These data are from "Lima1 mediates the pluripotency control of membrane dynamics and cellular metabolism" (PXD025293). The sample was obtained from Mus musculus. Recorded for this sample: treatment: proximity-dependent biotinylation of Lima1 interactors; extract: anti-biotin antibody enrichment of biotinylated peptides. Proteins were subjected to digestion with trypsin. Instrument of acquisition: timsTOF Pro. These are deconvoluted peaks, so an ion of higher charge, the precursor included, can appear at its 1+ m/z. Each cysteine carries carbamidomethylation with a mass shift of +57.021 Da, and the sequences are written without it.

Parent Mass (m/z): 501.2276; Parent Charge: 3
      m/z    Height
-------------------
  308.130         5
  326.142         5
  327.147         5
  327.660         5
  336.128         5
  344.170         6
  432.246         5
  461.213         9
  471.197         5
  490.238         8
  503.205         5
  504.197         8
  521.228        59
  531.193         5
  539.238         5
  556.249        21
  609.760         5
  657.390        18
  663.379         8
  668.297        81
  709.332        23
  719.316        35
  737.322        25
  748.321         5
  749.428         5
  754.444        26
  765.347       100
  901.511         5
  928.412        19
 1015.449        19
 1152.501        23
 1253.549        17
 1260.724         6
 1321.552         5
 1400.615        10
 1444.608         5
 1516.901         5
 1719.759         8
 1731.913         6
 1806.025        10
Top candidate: TFTHSYPFCWR (confidence 99%)
Mods: only the fixed ones | Molecular formula: C71H92N18O17S | Calculated mass: 1500.6609 Da | Matched intensity: 72% | Bond coverage: 8 of 10 | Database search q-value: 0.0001 | Protein: Isoleucine--tRNA ligase, cytoplasmic (Iars1, Q8BU30) | Position in protein: 392-402 | Organism: Mus musculus | Termini: one end was not made by the enzyme | Residues whose order the peaks leave open: C9-R11
Peak annotations: {"internal THS": 326.14, "y2-NH3": 344.17, "y3-NH3": 504.20, "y3": 521.23, "b5-H2O": 556.25, "y4": 668.30, "a6": 709.33, "b6-H2O": 719.32, "b6": 737.32, "y5-NH3": 748.32, "y5": 765.35, "y6": 928.41, "y7": 1015.45, "y8": 1152.50, "y9": 1253.55, "y10": 1400.62}